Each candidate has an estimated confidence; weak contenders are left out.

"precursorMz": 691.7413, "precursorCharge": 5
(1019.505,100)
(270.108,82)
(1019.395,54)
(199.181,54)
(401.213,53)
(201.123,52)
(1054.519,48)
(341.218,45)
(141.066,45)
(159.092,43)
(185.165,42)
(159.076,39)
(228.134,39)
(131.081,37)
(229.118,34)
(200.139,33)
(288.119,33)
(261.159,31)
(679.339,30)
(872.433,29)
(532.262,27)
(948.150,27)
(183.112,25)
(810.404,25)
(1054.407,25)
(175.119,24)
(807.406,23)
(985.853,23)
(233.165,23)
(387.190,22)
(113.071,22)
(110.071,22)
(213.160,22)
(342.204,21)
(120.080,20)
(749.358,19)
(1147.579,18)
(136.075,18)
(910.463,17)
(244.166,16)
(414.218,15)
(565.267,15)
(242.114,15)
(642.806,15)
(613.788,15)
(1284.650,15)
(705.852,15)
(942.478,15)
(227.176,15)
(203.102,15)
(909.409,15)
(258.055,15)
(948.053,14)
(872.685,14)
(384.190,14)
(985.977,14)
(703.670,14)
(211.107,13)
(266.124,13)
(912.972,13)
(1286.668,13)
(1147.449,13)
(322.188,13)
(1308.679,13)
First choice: GTEVIINLWALHHNEKEWHQPDQFMPER
How sure: 60%
Alternative assignments: none close
Assignments: imm. H (110.071), imm. F (120.080), a2 (131.081), b2-H2O (141.066), b2 (159.076), imm. W (159.092), y1 (175.119), b3-H2O (270.108), b3 (288.119), int ALH (322.188), int IIN (341.218), int EVI (342.204), y3-NH3 (384.190), b4 (387.190), y3 (401.213), y4 (532.262), y9-H2O(2+) (565.267)

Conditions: organism=Homo sapiens. Conditions of this sample: clinical group: histologically normal; time: adult; material: adrenal gland; extract: SDS-PAGE gel protein fractionation; method: gel fractionation, LTQ Orbitrap Elite; fraction: 15. The proteins underwent trypsin digestion. MS2 fragmentation method: HCD.